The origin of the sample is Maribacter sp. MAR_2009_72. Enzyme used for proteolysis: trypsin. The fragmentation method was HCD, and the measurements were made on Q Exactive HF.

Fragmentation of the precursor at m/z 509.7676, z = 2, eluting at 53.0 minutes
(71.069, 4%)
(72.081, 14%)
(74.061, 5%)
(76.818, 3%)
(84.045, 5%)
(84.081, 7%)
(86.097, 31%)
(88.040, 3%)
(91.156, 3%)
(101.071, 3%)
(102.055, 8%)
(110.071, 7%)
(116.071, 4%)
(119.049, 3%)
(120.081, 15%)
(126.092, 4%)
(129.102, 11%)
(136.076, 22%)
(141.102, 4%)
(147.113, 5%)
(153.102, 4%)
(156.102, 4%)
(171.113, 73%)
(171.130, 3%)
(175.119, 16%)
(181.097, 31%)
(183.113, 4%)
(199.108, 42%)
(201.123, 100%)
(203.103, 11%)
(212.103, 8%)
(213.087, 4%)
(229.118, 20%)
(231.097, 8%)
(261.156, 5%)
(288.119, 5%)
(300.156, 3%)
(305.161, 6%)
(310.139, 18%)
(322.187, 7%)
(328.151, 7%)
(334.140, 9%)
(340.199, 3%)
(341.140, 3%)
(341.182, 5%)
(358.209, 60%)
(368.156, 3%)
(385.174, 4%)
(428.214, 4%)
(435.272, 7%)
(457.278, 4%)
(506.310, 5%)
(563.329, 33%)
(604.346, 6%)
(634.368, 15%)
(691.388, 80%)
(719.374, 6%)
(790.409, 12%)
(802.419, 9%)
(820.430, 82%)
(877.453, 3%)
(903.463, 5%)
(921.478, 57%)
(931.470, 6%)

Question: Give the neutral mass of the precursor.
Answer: Using (m/z − 1.00728) × 2, the mass is 1017.521 Da.

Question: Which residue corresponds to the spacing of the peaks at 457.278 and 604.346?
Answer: The peaks are 147.068 apart, matching phenylalanine (F) with residue mass 147.068.

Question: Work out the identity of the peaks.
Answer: {"y1 +K": 147.113, "y2 +N": 261.156, "y3 +P": 358.209, "y4 +V": 457.278, "y5 +F": 604.346, "y6 +D": 719.374, "y7 +A": 790.409, "b2 +DI": 229.118, "b3 +A": 300.156, "y1-H2O": 129.102, "y3-H2O": 340.199, "y3-NH3": 341.182, "a1": 88.040, "a2": 201.123, "internal ADF": 334.140, "imm V": 72.081, "imm K-NH3": 84.081, "imm L/I": 86.097, "imm F": 120.081}

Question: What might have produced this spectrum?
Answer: DIADFVPNK
Confidence: fairly high, 90%
Not ruled out: none close

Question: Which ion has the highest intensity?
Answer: The ion a2 accounts for m/z 201.123: the first 2 residues (DI), charge 1+, minus CO.